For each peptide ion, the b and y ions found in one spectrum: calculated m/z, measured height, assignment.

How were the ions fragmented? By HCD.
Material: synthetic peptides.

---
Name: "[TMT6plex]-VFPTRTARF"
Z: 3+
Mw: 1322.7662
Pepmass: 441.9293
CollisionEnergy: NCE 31
m_z: [166.086,322.187,325.690,329.239,415.758,424.741,466.282,476.307,494.272,498.275,501.800,674.407,848.474]
I: [12.0,3.0,3.0,44.0,8.0,14.0,6.0,100.0,36.0,20.0,15.0,4.0,4.0]
label: ["y1","y2","y5^2","b1","b5^2","y7^2","b6^2","b2","y4","y8^2","b7^2","b4","y7"]

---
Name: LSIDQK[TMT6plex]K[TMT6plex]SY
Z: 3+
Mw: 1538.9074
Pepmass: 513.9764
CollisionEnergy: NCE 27
m_z: [182.081,201.123,269.113,429.234,457.779,492.318,556.347,613.861,626.371,636.408,670.403,713.919]
I: [3.0,15.0,5.0,2.0,1.0,15.0,36.0,100.0,20.0,9.0,76.0,90.0]
label: ["y1","b2","y2","b4","b6^2","y4^2","y5^2","y6^2","y3","b7^2","y7^2","y8^2"]

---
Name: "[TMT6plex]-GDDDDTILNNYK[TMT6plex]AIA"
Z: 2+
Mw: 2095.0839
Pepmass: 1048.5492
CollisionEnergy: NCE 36
m_z: [287.192,402.219,517.246,631.434,632.273,747.299,794.497,848.347,908.540,911.965,947.483,961.431,1004.025,1022.583,1074.515,1135.667,1188.558,1248.751,1302.601,1349.799,1464.826,1465.664,1579.853,1694.880]
I: [11.0,45.0,73.0,41.0,70.0,100.0,17.0,47.0,16.0,76.0,55.0,40.0,20.0,21.0,29.0,17.0,16.0,6.0,16.0,12.0,6.0,10.0,2.0,2.0]
label: ["b1","b2","b3","y4","b4","b5","y5","b6","y6","b12^2","b13^2","b7","b14^2","y7","b8","y8","b9","y9","b10","y10","y11","b11","y12","y13"]

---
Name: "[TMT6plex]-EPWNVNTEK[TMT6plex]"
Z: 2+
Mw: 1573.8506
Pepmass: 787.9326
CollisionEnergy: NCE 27
m_z: [359.213,376.276,456.266,505.318,606.366,608.830,642.345,720.409,819.477,855.456,933.520,969.499,1119.600,1199.589,1216.652]
I: [100.0,19.0,3.0,6.0,7.0,25.0,5.0,16.0,5.0,5.0,7.0,2.0,1.0,4.0,24.0]
label: ["b1","y1","b2","y2","y3","y8^2","b3","y4","y5","b5","y6","b6","y7","b8","y8"]

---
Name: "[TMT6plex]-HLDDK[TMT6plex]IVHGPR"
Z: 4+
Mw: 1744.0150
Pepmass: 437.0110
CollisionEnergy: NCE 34
m_z: [175.119,184.118,233.630,240.660,272.172,283.164,298.174,329.193,339.706,345.892,355.687,356.547,367.229,384.235,394.241,422.577,460.272,466.252,472.950,480.313,518.335,524.308,534.316,565.320,575.848,590.858,595.340,633.362,640.392,678.405,689.904,710.367]
I: [26.0,4.0,35.0,2.0,6.0,7.0,13.0,43.0,2.0,7.0,29.0,100.0,27.0,6.0,27.0,2.0,3.0,88.0,2.0,3.0,4.0,2.0,78.0,25.0,6.0,47.0,7.0,9.0,23.0,2.0,5.0,12.0]
label: ["y1","b1^2","y4^2","b2^2","y2","y5^2","b3^2","y3","y6^2","y7^3","b4^2","b5^3","b1","y8^3","b6^3","y9^3","y10^3","y4","b8^3","b2","y7^2","b10^3","b5^2","y5","y8^2","b6^2","b3","y9^2","b7^2","y6","y10^2","b4"]

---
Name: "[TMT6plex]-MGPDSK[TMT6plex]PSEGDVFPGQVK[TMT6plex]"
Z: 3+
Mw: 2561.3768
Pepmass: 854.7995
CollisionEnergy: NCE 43
m_z: [361.211,376.276,379.242,418.232,475.344,515.285,537.805,603.403,629.847,630.312,660.424,694.368,717.344,722.879,744.898,757.477,780.392,829.927,903.461,904.545,967.043,1003.614,1044.527,1074.602,1175.662,1304.705,1488.790,1559.778]
I: [46.0,89.0,5.0,29.0,40.0,3.0,19.0,12.0,5.0,75.0,26.0,7.0,11.0,3.0,4.0,100.0,85.0,8.0,8.0,16.0,2.0,7.0,1.0,7.0,3.0,2.0,5.0,6.0]
label: ["b1","y1","y5^2","b2","y2","b3","b6^2","y3","b8^2","b4","y4","b9^2","b5","b10^2","y12^2","y5","b11^2","b12^2","b13^2","y6","y14^2","y7","b16^2","b6","y9","y10","y12","b11"]

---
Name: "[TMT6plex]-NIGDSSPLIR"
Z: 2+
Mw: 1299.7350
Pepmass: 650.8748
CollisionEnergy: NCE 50
m_z: [175.119,288.203,344.213,401.287,457.297,498.340,514.319,585.372,629.346,672.404,716.378,803.410,844.452]
I: [100.0,7.0,75.0,2.0,18.0,7.0,12.0,2.0,35.0,13.0,11.0,8.0,1.0]
label: ["y1","y2","b1","y3","b2","y4","b3","y5","b4","y6","b5","b6","y8"]

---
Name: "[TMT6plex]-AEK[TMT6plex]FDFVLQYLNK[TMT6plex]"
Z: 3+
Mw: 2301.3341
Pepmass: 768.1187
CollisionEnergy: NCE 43
m_z: [301.207,376.276,394.258,430.250,467.792,490.319,525.305,598.839,603.403,648.374,704.916,766.466,768.945,787.508,850.477,894.525,1007.609,1049.603,1196.672,1253.745,1295.740]
I: [3.0,15.0,3.0,6.0,2.0,22.0,100.0,33.0,15.0,23.0,12.0,12.0,8.0,1.0,1.0,7.0,4.0,6.0,2.0,2.0,2.0]
label: ["b1","y1","b3^2","b2","b4^2","y2","b5^2","b6^2","y3","b7^2","b8^2","y4","b9^2","b3","b10^2","y5","y6","b5","b6","y8","b7"]

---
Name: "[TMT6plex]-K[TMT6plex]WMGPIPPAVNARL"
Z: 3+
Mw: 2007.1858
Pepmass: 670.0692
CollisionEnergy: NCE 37
m_z: [132.102,288.203,294.218,359.240,370.724,387.257,419.251,452.778,473.283,481.288,529.815,572.352,586.357,587.428,634.883,643.389,718.928,740.441,768.462,773.507,825.484,837.494,861.002,904.548,950.578,961.569,1047.631,1058.622,1104.652,1171.706,1235.693,1421.772]
I: [5.0,2.0,19.0,3.0,17.0,31.0,35.0,38.0,9.0,92.0,41.0,100.0,68.0,15.0,3.0,11.0,8.0,45.0,7.0,6.0,3.0,91.0,3.0,6.0,4.0,17.0,7.0,2.0,15.0,10.0,5.0,4.0]
label: ["y1","y2","b1^2","y3","y7^2","b2^2","y8^2","b3^2","y4","b4^2","b5^2","y5","b6^2","b1","b7^2","y6","b9^2","y7","b10^2","b2","b11^2","y8","b12^2","b3","y9","b4","y10","b5","y11","b6","y12","y13"]

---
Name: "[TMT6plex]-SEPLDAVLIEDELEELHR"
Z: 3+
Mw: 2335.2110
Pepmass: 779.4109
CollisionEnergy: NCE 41
m_z: [175.119,312.178,317.202,425.262,446.245,543.298,554.305,656.382,683.347,771.409,796.431,842.446,925.474,941.514,1040.501,1054.598,1169.543,1282.627,1395.711]
I: [25.0,9.0,5.0,12.0,43.0,12.0,14.0,12.0,12.0,100.0,14.0,88.0,18.0,43.0,19.0,13.0,24.0,15.0,7.0]
label: ["y1","y2","b1","y3","b2","b3","y4","b4","y5","b5","y6","b6","y7","b7","y8","b8","y9","y10","y11"]

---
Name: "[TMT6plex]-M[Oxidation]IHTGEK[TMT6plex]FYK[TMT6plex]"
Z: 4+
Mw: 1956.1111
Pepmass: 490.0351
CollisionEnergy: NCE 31
m_z: [314.178,364.702,376.276,377.206,424.578,444.264,457.734,473.600,489.950,490.290,522.336,539.339,586.858,615.368,627.349,665.892,686.407,734.422]
I: [7.0,3.0,5.0,3.0,2.0,1.0,1.0,1.0,8.0,100.0,5.0,5.0,4.0,27.0,2.0,30.0,5.0,1.0]
label: ["b3^2","b4^2","y1","b1","b7^3","y7^3","b6^2","b8^3","y8^3","b2","y4^2","y2","y5^2","y6^2","b3","y7^2","y3","y8^2"]